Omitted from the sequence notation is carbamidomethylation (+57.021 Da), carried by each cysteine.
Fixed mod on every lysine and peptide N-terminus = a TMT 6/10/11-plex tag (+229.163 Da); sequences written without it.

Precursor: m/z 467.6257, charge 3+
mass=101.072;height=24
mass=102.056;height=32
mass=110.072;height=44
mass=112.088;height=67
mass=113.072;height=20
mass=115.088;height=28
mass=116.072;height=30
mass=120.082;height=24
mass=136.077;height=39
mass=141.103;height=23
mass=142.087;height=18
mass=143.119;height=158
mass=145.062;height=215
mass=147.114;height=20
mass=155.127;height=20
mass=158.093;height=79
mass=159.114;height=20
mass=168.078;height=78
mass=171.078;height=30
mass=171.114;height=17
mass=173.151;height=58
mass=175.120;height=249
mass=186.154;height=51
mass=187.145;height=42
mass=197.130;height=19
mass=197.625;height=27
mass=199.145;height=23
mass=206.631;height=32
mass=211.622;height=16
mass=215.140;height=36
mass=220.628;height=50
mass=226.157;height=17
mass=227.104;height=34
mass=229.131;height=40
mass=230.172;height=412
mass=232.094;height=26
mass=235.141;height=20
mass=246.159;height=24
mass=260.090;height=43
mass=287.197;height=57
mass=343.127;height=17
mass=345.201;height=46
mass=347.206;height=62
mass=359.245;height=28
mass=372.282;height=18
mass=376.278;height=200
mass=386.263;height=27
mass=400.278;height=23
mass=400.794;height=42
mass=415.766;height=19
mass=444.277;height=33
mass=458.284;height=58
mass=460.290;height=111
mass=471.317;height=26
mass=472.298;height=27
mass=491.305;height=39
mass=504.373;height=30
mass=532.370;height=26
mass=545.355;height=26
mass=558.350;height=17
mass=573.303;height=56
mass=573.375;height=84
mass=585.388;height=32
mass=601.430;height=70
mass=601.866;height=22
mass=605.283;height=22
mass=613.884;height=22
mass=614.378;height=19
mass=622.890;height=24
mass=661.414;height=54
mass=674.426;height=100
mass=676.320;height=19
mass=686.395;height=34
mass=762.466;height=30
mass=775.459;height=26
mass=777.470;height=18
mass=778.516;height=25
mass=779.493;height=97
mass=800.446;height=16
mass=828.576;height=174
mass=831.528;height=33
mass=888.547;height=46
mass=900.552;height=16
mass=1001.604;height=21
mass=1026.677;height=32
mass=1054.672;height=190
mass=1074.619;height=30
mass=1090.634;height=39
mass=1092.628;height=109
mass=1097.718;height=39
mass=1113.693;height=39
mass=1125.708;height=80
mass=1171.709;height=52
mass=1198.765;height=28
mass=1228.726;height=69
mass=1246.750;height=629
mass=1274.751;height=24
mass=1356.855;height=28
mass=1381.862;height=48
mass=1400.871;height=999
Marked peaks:
m/z 175.120: y1
m/z 347.206: y3
m/z 573.303: y5
m/z 1001.604: y7
m/z 287.197: b1
m/z 400.278: b2
m/z 471.317: b3
m/z 828.576: b4
m/z 1054.672: b6
m/z 1125.708: b7
m/z 613.884: b8++
m/z 158.093: y1-NH3
m/z 372.282: a2
m/z 1026.677: a6
m/z 1097.718: a7
m/z 1400.871: precursor
m/z 102.056: immonium E
m/z 112.088: immonium R-NH3
m/z 230.172: whole tag
Suggested sequence: GLAKPEATR
Confidence: very strong
Runners-up: none
PTMs: only the fixed ones; Formula: C56[13C]8H111N15[15N]2O17; Precursor error: -0.0 ppm; Cleavages seen: 7 of 8; Source protein: UDP-N-acetylglucosamine--N-acetylmuramyl-(pentapeptide) pyrophosphoryl-undecaprenol N-acetylglucosamine transferase (murG, Q0K6M4); Residues: 336-344; Stretches of unproven order: P5-E6

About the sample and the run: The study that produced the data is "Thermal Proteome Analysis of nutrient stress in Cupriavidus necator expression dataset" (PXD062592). Sample species: Cupriavidus necator H16. Experimental condition: strain: H16; material: cells. Peptides were produced with trypsin as the protease. For these measurements the instrument was Q Exactive. These are deconvoluted peaks, so an ion of higher charge, the precursor included, can appear at its 1+ m/z.